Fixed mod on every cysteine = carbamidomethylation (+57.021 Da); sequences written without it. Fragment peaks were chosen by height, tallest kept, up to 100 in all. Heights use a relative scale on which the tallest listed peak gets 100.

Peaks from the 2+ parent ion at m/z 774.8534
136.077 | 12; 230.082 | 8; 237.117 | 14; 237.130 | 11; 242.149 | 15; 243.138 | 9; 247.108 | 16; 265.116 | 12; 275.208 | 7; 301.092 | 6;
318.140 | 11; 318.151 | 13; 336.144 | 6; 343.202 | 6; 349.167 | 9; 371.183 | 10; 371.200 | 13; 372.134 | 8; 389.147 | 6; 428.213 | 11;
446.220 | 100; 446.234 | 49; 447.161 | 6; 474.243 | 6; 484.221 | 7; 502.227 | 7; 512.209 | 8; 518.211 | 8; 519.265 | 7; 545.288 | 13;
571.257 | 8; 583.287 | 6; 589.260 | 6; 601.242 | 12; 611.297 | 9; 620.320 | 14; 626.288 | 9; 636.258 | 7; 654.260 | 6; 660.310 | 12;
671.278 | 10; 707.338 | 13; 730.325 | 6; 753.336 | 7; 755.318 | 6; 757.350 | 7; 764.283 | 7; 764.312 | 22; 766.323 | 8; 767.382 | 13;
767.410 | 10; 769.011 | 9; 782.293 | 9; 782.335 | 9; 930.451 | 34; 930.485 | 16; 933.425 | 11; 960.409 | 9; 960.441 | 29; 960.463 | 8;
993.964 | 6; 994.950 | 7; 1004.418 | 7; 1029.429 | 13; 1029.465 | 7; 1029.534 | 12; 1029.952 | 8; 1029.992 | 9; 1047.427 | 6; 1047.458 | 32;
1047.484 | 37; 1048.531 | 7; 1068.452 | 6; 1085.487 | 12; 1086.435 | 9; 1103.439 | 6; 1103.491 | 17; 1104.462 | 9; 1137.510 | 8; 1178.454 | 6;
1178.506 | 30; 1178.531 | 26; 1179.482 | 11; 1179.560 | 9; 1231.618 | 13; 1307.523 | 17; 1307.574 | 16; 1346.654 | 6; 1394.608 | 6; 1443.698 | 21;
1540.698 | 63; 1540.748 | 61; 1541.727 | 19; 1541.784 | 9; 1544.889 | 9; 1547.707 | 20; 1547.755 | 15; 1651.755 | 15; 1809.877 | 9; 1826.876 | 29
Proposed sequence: GAIEMSWNDVPSDK
Estimated probability: 0.99
Next best: nothing close
Mods: none; Chemical formula: C66H101N17O24S; Error: -0.2 ppm; Bonds covered: 8 of 13; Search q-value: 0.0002; From protein: Vacuolar protein-sorting-associated protein 4 (D915_001141, A0A4E0RIW6); Residues: 391-404; Organism: Fasciola hepatica; Measured neutral mass: 1547.692 Da
Peak annotations: 349.17 -> y3 +SDK, 446.22 -> y4 +P, 545.29 -> y5 +V, 660.31 -> y6 +D, 960.44 -> y8 +WN, 1047.48 -> y9 +S, 1178.51 -> y10 +M, 1307.57 -> y11 +E, 242.15 -> b3 +GAI, 371.18 -> b4 +E, 502.23 -> b5 +M, 589.26 -> b6 +S, 1004.42 -> b9 +WND, 1103.49 -> b10 +V, 428.21 -> y4-H2O, 757.35 -> y7-NH3, 1029.47 -> y9-H2O, 484.22 -> b5-H2O, 571.26 -> b6-H2O, 1085.49 -> b10-H2O, 1086.44 -> b10-NH3, 766.32 -> parent-NH3++

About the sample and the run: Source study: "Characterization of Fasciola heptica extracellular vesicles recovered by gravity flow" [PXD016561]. Organism(s): Fasciola hepatica. The study characterises the protein cargo of extracellular vesicles released in vitro by adult Fasciola hepatica and isolated by a gravity flow dialysis method, comparing it with vesicles from differential centrifugation, and tests their immunomodulatory effects on murine dendritic cells. The deposited data are a shotgun proteomics identification of the gravity-flow vesicles. Extracellular vesicles from 5 h adult worm excretory-secretory culture, concentrated by gravity flow dialysis (1000 kDa) and 0.2 µm filtered; in-solution trypsin digestion, C18 stage tip, nanoLC-ESI-MS/MS on Orbitrap Fusion, Mascot/Scaffold search. Recorded for this sample: material: extracellular vesicles from excretory-secretory products; time: adult stage, 5 h culture; extract: gravity flow dialysis isolation. The enzyme used for digestion was trypsin.